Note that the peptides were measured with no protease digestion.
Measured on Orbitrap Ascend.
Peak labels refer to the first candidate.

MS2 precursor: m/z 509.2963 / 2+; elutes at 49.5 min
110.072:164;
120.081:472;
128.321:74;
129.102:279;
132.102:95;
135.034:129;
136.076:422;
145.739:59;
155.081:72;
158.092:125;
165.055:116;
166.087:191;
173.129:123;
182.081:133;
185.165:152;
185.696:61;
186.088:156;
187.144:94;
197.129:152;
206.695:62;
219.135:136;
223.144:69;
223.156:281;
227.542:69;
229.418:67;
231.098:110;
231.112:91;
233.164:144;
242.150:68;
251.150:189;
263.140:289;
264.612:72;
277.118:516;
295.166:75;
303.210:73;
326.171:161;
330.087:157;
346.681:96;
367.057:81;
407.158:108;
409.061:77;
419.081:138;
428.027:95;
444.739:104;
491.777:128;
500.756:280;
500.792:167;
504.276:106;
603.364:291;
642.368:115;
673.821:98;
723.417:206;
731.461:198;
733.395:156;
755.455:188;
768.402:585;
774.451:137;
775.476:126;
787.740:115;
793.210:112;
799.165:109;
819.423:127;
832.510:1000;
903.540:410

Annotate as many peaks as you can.
mz,ion
120.081,Imm-F
158.092,a2
166.087,y1
186.088,b2
263.140,y2
603.364,y5
642.368,b6
731.461,y6
755.455,b7
832.510,y7
903.540,y8

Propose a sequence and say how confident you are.
NATKARIPF, probability 99%

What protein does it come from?
Signal recognition particle subunit SRP54 (SRP54, P61011), residues 151 to 159.